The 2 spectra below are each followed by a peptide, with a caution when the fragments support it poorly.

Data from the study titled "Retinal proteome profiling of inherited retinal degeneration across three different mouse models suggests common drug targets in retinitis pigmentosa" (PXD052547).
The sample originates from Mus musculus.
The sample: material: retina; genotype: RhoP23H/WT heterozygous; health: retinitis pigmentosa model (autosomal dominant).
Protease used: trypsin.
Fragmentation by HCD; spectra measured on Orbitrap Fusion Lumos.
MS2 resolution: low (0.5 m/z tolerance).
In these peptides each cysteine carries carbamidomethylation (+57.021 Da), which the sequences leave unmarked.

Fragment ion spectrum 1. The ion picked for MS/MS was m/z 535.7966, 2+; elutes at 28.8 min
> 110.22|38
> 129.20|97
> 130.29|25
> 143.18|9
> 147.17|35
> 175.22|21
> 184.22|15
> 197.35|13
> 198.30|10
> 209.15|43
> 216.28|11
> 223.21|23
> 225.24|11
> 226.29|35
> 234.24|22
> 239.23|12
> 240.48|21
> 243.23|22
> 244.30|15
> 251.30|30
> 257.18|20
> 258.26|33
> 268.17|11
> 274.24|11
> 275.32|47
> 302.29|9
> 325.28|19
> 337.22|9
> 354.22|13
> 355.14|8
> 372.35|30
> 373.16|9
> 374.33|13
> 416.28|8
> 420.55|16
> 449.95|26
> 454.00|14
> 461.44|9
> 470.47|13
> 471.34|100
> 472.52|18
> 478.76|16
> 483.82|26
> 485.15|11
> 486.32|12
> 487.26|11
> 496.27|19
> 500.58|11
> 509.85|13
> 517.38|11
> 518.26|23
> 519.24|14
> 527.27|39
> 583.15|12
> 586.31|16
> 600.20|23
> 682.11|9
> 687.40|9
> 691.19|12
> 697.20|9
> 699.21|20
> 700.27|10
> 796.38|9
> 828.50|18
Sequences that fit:
1. QEVIQTPAGK (60%)
2. VGGGEEAVPKK (5%)
3. none of these (35%)
Explained peaks (first sequence): y1 (147.17); y3 (275.32); y4 (372.35); b2 (258.26); b4 (470.47); y1-H2O (129.20); p-H2O++ (527.27); y4 iso1 (373.16)

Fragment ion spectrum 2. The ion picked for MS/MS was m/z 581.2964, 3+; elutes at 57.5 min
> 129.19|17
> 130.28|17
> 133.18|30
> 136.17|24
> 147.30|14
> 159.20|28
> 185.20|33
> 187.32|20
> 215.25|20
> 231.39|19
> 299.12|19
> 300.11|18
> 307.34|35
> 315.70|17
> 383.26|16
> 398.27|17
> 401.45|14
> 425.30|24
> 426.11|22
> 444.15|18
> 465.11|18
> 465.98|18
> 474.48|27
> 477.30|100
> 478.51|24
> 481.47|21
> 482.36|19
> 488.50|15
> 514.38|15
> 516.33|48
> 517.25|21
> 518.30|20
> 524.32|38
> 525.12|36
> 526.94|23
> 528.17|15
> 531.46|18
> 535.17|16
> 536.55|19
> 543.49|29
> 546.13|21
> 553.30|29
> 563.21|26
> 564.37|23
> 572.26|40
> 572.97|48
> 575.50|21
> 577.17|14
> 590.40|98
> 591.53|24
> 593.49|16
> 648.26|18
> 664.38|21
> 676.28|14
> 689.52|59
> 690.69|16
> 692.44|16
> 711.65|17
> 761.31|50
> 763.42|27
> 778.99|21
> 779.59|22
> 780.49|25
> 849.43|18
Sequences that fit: unidentified